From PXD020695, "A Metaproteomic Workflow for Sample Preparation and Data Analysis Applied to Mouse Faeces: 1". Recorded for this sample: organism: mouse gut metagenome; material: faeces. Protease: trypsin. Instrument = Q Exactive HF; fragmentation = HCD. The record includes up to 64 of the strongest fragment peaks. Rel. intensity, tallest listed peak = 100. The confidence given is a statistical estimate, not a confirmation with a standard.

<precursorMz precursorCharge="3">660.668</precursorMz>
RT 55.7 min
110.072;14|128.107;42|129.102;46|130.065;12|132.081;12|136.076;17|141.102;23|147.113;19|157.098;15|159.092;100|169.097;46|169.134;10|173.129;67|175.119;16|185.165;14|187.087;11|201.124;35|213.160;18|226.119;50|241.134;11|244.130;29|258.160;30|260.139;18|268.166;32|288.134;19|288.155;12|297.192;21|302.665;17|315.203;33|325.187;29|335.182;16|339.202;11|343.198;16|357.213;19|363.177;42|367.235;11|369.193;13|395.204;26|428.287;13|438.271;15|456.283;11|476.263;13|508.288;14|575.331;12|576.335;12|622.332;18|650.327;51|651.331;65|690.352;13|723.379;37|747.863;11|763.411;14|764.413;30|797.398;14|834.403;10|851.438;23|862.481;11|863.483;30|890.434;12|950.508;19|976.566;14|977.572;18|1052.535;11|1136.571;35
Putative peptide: VTWVDDKGEVQTNLGYR
Chance of being right: 99%
Calculated mass: 1978.9749 Da; Share of listed intensity explained: 31%; Cleavages seen: 12 of 16; Stretches of unproven order: V1-T2, D6-K7, G8-E9, G15-Y16
Marked peaks: 175.119 = y1; 395.204 = y3; 508.288 = y4; 622.332 = y5; 723.379 = y6; 851.438 = y7; 950.508 = y8; 1136.571 = y10; 690.352 = y12^2; 747.863 = y13^2; 797.398 = y14^2; 890.434 = y15^2; 201.124 = b2; 369.193 = b3-18; 173.129 = a2; 136.076 = imm Y; 159.092 = imm W